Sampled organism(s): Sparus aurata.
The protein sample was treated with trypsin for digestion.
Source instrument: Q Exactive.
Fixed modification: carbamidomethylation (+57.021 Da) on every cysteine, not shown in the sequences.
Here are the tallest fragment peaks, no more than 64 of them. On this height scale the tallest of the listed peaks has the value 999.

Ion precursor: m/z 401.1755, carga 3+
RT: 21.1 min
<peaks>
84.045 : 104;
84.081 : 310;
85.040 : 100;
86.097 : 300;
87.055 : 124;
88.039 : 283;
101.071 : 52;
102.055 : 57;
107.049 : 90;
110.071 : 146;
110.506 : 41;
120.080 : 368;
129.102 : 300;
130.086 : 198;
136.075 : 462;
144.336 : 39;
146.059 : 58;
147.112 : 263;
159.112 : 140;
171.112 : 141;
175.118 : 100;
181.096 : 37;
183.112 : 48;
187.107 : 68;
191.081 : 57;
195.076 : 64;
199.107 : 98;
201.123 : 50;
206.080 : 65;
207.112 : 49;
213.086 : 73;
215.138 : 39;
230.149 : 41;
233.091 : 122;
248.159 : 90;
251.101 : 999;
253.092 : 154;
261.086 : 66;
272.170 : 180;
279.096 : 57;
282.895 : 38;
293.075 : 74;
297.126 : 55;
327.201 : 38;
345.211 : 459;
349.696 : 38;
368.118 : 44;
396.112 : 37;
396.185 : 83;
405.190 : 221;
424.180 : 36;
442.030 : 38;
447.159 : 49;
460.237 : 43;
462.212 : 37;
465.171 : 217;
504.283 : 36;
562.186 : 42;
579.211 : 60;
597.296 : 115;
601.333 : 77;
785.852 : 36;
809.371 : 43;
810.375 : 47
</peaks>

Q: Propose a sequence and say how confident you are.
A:
1) DYNPDHDPTK: 99%

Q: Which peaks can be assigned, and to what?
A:
251.101,a(2)
136.075,imm. Y
345.211,y(3)
84.081,imm. K-NH3
129.102,y(1)-H2O
88.039,a(1)
147.112,y(1)
405.190,y(7)²⁺
465.171,internal PDHD
130.086,y(1)-NH3
253.092,internal DH
110.071,imm. H
171.112,internal PT-CO
87.055,imm. N
597.296,y(5)
199.107,internal PT
248.159,y(2)
396.185,y(7)-H2O²⁺
213.086,internal PD
261.086,b(2)-H2O
279.096,b(2)
368.118,internal DHD
809.371,y(7)
460.237,y(4)
230.149,y(2)-H2O
327.201,y(3)-H2O
181.096,internal PT-H2O
462.212,y(8)²⁺

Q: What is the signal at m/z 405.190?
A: m/z 405.190 represents y(7)²⁺, namely the last 7 residues (PDHDPTK), charge 2+.

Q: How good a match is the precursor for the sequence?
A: Expected m/z 401.1755; deviation 0.0 ppm.

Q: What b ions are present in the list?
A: b2.

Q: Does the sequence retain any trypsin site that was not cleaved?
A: No, none.